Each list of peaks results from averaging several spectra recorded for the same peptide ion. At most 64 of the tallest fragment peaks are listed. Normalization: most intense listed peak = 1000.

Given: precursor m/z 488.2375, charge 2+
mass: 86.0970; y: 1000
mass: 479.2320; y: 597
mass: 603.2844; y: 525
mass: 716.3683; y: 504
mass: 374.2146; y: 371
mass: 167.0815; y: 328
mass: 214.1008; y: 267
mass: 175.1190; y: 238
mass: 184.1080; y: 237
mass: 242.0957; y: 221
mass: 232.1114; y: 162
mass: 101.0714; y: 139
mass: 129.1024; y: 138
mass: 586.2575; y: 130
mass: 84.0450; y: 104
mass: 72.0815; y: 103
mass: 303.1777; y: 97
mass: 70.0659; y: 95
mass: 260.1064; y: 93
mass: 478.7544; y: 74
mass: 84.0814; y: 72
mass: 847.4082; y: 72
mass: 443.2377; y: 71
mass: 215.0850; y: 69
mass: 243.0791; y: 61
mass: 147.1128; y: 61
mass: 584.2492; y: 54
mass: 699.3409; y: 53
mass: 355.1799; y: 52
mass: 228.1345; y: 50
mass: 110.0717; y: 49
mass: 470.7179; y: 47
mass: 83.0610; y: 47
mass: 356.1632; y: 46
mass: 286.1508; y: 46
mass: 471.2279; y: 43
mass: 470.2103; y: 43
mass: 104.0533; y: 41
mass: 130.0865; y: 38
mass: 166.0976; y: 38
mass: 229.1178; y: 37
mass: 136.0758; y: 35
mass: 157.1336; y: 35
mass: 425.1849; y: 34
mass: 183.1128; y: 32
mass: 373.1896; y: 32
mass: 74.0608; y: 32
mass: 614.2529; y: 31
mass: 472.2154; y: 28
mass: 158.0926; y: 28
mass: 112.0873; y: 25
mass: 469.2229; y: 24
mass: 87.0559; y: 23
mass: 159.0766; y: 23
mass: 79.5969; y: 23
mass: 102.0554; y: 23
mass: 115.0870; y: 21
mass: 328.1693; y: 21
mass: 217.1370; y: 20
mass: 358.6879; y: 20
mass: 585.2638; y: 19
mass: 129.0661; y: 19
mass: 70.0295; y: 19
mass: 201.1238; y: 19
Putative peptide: QMLNN[Deamidated]AQR
Confidence: very high
Also possible: -
PTMs: deamidation on N5; Calculated mass: 974.4604 Da; From protein: D-tagatose-1,6-bisphosphate aldolase subunit GatY (gatY, P0C8J6); Position in protein: 8-15
Peak labels:
86.0970  imm. L/I
479.2320  prec-H2O++
603.2844  y5
716.3683  y6
374.2146  y3
175.1190  y1
242.0957  b2-H2O
232.1114  a2
101.0714  a1
586.2575  y5-NH3
84.0450  imm. Q-NH3
303.1777  y2
260.1064  b2
847.4082  y7
243.0791  b2-NH3
584.2492  b5-H2O
699.3409  y6-NH3
355.1799  b3-H2O
228.1345  int LN
356.1632  b3-NH3
286.1508  y2-NH3
471.2279  y4-H2O
470.2103  b4-NH3
104.0533  imm. M
373.1896  b3
472.2154  y4-NH3
158.0926  y1-NH3
112.0873  imm. R-NH3
469.2229  b4-H2O
87.0559  imm. N
358.6879  y6++

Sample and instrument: The material is from Escherichia coli. Acquired with HCD fragmentation.